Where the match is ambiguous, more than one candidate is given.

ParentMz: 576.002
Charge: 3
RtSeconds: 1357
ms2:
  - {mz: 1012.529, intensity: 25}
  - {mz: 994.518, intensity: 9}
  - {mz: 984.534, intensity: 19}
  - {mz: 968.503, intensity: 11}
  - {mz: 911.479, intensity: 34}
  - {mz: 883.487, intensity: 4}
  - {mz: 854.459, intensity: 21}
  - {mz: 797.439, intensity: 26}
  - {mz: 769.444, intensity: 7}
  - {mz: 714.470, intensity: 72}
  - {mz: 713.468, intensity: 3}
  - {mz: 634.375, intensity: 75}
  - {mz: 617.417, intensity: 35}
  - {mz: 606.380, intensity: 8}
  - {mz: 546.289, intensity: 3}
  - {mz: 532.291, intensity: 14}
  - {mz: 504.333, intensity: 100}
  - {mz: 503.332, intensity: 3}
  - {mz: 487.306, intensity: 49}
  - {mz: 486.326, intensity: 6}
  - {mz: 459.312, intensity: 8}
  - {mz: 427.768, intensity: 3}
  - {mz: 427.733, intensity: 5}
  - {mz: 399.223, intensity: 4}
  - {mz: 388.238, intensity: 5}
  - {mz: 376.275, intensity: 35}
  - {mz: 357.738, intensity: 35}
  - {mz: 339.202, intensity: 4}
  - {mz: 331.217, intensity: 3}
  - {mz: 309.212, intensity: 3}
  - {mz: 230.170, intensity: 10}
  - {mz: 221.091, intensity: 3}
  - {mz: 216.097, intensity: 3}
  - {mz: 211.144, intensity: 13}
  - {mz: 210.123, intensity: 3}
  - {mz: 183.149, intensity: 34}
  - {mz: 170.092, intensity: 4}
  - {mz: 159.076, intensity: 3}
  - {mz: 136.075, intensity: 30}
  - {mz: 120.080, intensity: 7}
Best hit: [+229.1629]-TGVFYGGTPIQK[+229.1629] - very high, 99%
Modified residues: a TMT 6/10/11-plex tag on the N-terminus and a TMT 6/10/11-plex tag on K12
Monoisotopic mass: 1724.9867 Da
Share of listed intensity explained: 93%
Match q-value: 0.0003
Protein: ATP-dependent RNA helicase SUB2 (CTHT_0012740, G0S189)
Residues: 150-161
Taxon: Chaetomium thermophilum
Precursor neutral mass: 1724.984 Da
Order taken from the database: none
Annotated peaks: [(120.080, "imm F"), (136.075, "imm Y"), (159.076, "int. GT"), (183.149, "int. PI-CO"), (211.144, "int. PI"), (216.097, "int. GGT"), (221.091, "int. YG"), (230.170, "intact tag"), (309.212, "y3 2+"), (331.217, "b1"), (339.202, "int. PIQ"), (357.738, "y4 2+"), (376.275, "y1"), (388.238, "b2"), (427.768, "y6-H2O 2+"), (459.312, "a3"), (486.326, "y2-H2O"), (487.306, "b3"), (504.333, "y2"), (606.380, "a4"), (617.417, "y3"), (634.375, "b4"), (714.470, "y4"), (769.444, "a5"), (797.439, "b5"), (854.459, "b6"), (883.487, "a7"), (911.479, "b7"), (984.534, "a8"), (994.518, "b8-H2O"), (1012.529, "b8")]

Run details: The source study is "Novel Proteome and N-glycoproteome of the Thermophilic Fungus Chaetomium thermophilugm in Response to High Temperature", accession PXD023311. The sample under study is from Thermochaetoides thermophila. Recorded for this sample: strain: CGMCC 3.17990; material: mycelium; medium: CCM medium; time: 3 days growth; temperature: 30, 50 and 55 °C mixed in one TMT set; fraction: 7. Enzyme used for proteolysis: trypsin. The fragmentation method was HCD, and the measurements were made on Q Exactive Plus.